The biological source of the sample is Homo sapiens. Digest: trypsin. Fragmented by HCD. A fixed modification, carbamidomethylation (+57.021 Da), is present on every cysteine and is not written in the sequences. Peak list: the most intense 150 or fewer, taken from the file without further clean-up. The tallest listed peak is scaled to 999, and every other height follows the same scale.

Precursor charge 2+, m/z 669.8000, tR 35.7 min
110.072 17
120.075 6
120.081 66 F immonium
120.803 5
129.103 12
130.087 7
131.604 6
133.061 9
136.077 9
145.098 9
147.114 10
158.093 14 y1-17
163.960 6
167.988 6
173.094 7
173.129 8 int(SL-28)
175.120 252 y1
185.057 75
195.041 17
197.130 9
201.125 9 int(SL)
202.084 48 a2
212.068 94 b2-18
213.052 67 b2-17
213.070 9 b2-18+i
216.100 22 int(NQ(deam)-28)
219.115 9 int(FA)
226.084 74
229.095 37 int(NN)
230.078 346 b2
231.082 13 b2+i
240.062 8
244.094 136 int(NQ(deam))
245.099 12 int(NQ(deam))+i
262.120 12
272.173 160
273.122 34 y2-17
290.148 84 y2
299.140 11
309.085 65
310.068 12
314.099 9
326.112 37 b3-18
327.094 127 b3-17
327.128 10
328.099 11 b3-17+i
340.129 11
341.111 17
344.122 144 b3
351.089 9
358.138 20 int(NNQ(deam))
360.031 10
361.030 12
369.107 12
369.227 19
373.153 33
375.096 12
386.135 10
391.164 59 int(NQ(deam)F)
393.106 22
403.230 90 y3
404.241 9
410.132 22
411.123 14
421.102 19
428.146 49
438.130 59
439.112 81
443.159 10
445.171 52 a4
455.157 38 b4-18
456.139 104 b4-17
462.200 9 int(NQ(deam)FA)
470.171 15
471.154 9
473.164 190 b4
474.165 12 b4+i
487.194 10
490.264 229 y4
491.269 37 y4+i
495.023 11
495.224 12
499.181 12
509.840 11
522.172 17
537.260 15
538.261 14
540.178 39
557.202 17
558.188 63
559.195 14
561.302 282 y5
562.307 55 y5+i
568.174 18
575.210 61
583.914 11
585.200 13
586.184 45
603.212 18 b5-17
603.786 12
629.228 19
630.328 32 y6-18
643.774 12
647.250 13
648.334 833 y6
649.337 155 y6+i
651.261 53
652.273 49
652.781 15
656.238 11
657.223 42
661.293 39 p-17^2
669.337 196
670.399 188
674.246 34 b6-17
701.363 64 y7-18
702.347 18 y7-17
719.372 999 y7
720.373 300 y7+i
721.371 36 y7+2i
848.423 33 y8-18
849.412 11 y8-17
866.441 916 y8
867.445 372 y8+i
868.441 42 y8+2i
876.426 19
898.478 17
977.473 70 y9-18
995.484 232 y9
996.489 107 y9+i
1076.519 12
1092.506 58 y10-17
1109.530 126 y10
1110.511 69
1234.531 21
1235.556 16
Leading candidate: DNNQ(deam)FASASLDR (confident)
Elemental formula: C54H83N17O23
Theoretical neutral mass: 1337.5848 Da
Mass error: +0.5 ppm
Cleavages seen: 10 of 11
Observed mass: 1337.585 Da
Stretches of unproven order: D1-N2